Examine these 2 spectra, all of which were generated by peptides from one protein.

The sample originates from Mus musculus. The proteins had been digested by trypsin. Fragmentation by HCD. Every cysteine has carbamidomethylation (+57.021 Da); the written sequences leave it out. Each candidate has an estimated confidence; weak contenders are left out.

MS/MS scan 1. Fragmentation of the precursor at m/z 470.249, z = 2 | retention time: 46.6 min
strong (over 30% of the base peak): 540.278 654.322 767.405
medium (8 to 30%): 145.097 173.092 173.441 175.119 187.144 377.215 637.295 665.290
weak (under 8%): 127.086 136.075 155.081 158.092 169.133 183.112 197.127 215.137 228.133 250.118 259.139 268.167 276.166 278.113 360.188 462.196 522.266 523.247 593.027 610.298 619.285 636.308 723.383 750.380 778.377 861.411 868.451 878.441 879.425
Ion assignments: [(175.119, "y1 +R"), (276.166, "y2 +T"), (377.215, "y3 +T"), (540.278, "y4 +Y"), (654.322, "y5 +N"), (767.405, "y6 +L"), (868.451, "y7 +T"), (173.092, "b2 +AT"), (158.092, "y1-NH3"), (259.139, "y2-NH3"), (360.188, "y3-NH3"), (522.266, "y4-H2O"), (523.247, "y4-NH3"), (636.308, "y5-H2O"), (637.295, "y5-NH3"), (750.380, "y6-NH3"), (155.081, "b2-H2O"), (268.167, "b3-H2O"), (145.097, "a2"), (187.144, "TL-CO internal"), (197.127, "TL-H2O internal"), (215.137, "TL internal"), (228.133, "LN internal"), (250.118, "NY-CO internal"), (278.113, "NY internal"), (136.075, "imm(Y)")]
Peptide call: ATLNYTTR (prob. 0.99)

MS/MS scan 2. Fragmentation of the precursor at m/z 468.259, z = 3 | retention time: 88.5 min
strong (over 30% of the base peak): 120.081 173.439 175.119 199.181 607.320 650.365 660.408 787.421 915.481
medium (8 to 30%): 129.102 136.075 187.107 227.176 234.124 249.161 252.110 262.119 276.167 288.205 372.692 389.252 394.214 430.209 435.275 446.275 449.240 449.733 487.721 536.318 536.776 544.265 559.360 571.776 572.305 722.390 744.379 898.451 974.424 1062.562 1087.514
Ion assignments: [(175.119, "y1 +R"), (276.167, "y2 +T"), (389.252, "y3 +I"), (536.318, "y4 +F"), (650.365, "y5 +N"), (787.421, "y6 +H"), (394.214, "y6 2+"), (915.481, "y7 +Q"), (227.176, "b2 +LL"), (898.451, "y7-NH3"), (449.240, "y7-H2O 2+"), (449.733, "y7-NH3 2+"), (199.181, "a2"), (234.124, "NF-CO internal"), (252.110, "HN internal"), (262.119, "NF internal"), (120.081, "imm(F)")]
Peptide call: LLNFQHNFITR (prob. 0.99)
Probably mixed in: AGSLKDPLLDDHGDFIR (4+), giving y2 288.205, y3 435.275, b6 572.305, y5 607.320, y6 744.379, y9 1087.514

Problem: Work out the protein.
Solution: Leucine-rich repeat-containing protein 49 (Lrrc49, Q91YK0).

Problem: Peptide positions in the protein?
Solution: LLNFQHNFITR (116-126), ATLNYTTR (604-611).

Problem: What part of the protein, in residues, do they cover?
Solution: Coverage 3% (19/686 residues).